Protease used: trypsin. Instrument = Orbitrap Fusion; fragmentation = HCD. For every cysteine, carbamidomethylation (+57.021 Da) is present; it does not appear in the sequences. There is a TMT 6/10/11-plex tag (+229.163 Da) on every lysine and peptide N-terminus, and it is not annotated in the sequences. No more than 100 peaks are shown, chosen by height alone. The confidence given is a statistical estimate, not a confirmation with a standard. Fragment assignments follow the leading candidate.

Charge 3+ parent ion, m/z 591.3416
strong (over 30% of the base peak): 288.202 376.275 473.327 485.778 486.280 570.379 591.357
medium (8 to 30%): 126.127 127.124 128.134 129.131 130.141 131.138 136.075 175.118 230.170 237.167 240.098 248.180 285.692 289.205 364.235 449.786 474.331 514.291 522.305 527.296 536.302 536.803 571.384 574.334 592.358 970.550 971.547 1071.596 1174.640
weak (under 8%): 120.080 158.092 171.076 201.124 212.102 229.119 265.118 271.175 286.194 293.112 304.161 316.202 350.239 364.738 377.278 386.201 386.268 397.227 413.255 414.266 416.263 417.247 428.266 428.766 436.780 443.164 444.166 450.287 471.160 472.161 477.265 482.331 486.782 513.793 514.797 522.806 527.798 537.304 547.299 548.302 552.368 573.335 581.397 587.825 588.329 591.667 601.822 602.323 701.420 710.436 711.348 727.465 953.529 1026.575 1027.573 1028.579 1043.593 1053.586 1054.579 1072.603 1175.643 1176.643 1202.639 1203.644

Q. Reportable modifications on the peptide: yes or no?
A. No reportable modification.

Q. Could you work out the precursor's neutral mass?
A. The m/z less the proton mass (1.00728), all multiplied by 3, is 1771.003 Da.

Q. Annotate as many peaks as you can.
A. 126.127 = reporter, 127.124 = reporter, 128.134 = reporter, 129.131 = reporter, 130.141 = reporter, 131.138 = reporter, 201.124 = internal VE-CO, 229.119 = internal VE, 230.170 = whole tag, 237.167 = y2(2+), 285.692 = y3(2+), 286.194 = y3(2+) isotope, 364.235 = b4(2+), 364.738 = b4(2+) isotope, 376.275 = y1, 377.278 = y1 isotope, 386.268 = b1, 428.266 = b5(2+), 428.766 = b5(2+) isotope, 473.327 = y2, 474.331 = y2 isotope, 477.265 = b6-NH3(2+), 482.331 = b2-NH3, 485.778 = b6(2+), 486.280 = b6(2+) isotope, 486.782 = b6(2+) 2nd isotope, 527.296 = b7-H2O(2+), 527.798 = b7-H2O(2+) isotope, 536.302 = b7(2+), 536.803 = b7(2+) isotope, 537.304 = b7(2+) 2nd isotope, 552.368 = y3-H2O, 570.379 = y3, 571.384 = y3 isotope, 581.397 = b3-NH3, 601.822 = b8(2+), 602.323 = b8(2+) isotope, 701.420 = y4, 710.436 = b4-NH3, 727.465 = b4, 953.529 = b6-NH3, 970.550 = b6, 971.547 = b6 isotope, 1053.586 = b7-H2O, 1071.596 = b7, 1072.603 = b7 isotope, 1174.640 = a8, 1175.643 = a8 isotope, 1176.643 = a8 2nd isotope, 1202.639 = b8, 1203.644 = b8 isotope

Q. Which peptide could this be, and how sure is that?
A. RIVEQDTMPPK (prob. 0.99)

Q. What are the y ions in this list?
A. y1, y2, y3 and y4.